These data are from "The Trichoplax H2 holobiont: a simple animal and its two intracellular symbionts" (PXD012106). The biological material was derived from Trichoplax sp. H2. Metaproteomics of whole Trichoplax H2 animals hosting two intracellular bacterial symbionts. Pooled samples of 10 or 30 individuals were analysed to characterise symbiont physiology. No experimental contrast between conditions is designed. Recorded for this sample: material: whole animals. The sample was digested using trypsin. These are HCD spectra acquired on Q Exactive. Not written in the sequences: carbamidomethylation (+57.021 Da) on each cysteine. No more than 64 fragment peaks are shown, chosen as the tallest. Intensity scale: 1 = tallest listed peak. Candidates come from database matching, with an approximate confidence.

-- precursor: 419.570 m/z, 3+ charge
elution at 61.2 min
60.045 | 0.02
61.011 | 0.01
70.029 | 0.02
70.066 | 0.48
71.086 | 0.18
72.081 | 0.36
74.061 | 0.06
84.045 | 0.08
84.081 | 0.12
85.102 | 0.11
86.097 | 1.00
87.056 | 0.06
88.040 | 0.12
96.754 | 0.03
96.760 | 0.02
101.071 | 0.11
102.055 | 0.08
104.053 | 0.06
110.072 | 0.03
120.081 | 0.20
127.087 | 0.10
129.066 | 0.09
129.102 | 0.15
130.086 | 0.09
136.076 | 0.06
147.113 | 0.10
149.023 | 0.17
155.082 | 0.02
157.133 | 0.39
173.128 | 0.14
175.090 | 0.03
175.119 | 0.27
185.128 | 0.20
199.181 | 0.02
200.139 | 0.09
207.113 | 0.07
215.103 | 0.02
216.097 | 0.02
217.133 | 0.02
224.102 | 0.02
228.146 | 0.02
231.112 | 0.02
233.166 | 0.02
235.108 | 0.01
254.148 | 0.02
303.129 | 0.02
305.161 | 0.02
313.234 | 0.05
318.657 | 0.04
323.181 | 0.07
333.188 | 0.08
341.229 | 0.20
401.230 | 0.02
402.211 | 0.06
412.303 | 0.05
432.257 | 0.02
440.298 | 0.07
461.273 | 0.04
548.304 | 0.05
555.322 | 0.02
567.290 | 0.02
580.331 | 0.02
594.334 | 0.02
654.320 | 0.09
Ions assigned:
86.097: immonium L/I
70.066: immonium P
157.133: internal AL-CO
72.081: immonium V
185.128: internal AL
341.229: b3+
129.102: y1-H2O+
84.081: immonium K-NH3
88.040: immonium D
127.087: internal GP-CO
147.113: y1+
130.086: y1-NH3+
440.298: b4+
323.181: y6++
74.061: y1++
87.056: immonium N
412.303: a4+
313.234: a3+
548.304: y5+
461.273: y4+
60.045: immonium S
594.334: b6-H2O+
555.322: b5+
228.146: b2+
155.082: internal GP
216.097: internal TN
303.129: internal STN
215.103: internal VD
Top candidate: RALVDGPSTNVK [near certain]
Mods: none
Chemical formula: C53H93N17O18
Share of listed intensity explained: 63%
Backbone bonds with an ion: 8 of 11
Order not fixed by the main ion series: R1-A2, T9-V11